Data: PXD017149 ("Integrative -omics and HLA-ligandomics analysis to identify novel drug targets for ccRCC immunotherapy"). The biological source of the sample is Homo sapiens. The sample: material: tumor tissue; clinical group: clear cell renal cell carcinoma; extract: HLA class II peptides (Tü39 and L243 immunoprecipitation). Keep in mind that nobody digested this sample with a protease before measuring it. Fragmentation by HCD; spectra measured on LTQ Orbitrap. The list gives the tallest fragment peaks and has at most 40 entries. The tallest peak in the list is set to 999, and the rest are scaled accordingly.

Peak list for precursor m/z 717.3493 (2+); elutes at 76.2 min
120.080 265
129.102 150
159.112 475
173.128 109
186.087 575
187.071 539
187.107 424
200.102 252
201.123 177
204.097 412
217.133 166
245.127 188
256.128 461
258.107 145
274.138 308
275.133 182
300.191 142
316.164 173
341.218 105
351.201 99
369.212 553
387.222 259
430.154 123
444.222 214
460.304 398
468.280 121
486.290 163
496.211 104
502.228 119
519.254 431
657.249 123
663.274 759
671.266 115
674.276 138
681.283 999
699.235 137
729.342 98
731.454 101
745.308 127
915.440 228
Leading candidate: SVSLVADENPFAQG
Certainty: 0.99
Lower-ranked matches: n/a
Modifications: none
Precursor mass error: +0.4 ppm
Share of listed intensity explained: 69%
Bond coverage: 7 of 13
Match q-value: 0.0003
Measured neutral mass: 1432.684 Da
Stretches of unproven order: S1-V2, A6-N9, P10-F11, Q13-G14
Labelled peaks: {"204.097": "y2", "275.133": "y3", "519.254": "y5", "187.107": "b2", "274.138": "b3", "387.222": "b4", "486.290": "b5", "915.440": "b9", "186.087": "y2-H2O", "187.071": "y2-NH3", "258.107": "y3-NH3", "502.228": "y5-NH3", "745.308": "y7-NH3", "256.128": "b3-H2O", "369.212": "b4-H2O", "468.280": "b5-H2O", "159.112": "a2", "173.128": "internal SL-CO", "200.102": "internal AQ", "201.123": "internal SL", "217.133": "internal PF-CO", "245.127": "internal PF", "300.191": "internal VSL", "316.164": "internal PFA", "430.154": "internal ADEN", "444.222": "internal PFAQ", "120.080": "F immonium"}